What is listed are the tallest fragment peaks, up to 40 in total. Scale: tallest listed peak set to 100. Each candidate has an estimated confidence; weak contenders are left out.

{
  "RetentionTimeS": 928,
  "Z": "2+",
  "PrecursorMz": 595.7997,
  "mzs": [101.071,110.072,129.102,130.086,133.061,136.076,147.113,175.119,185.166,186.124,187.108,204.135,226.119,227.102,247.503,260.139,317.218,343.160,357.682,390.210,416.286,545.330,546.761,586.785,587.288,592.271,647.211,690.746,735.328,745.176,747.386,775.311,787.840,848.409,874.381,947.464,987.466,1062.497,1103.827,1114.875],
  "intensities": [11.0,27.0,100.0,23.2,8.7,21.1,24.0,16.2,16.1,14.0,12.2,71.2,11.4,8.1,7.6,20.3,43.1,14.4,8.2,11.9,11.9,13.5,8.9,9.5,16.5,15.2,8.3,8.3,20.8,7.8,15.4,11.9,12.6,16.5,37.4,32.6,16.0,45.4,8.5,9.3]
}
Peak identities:
- y1, 147.113
- y2, 204.135
- y3, 317.218
- y4, 416.286
- y5, 545.330
- y7, 747.386
- y9, 947.464
- y10, 1062.497
- b7, 775.311
- b8, 874.381
- b9, 987.466
- y1-H2O, 129.102
- y1-NH3, 130.086
- y2-H2O, 186.124
- y2-NH3, 187.108
- b2-H2O, 226.119
- b2-NH3, 227.102
- prec-NH3++, 587.288
Putative IDs:
1. KDAESDEVLGK 0.99
Mods: none | Chemical formula: C49H83N13O21 | Theoretical neutral mass: 1189.5826 Da | Mass error: +1.8 ppm | Share of listed intensity explained: 64% | Bonds covered: 8 of 10 | Specificity: one end was not made by the enzyme

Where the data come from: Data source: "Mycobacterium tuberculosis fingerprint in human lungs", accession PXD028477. Organisms in this study: Homo sapiens and Mycobacterium tuberculosis H37Rv. The sample: material: exhaled breath condensate; extract: total protein, trypsin digest. enzyme=trypsin. Measured on Q Exactive HF-X.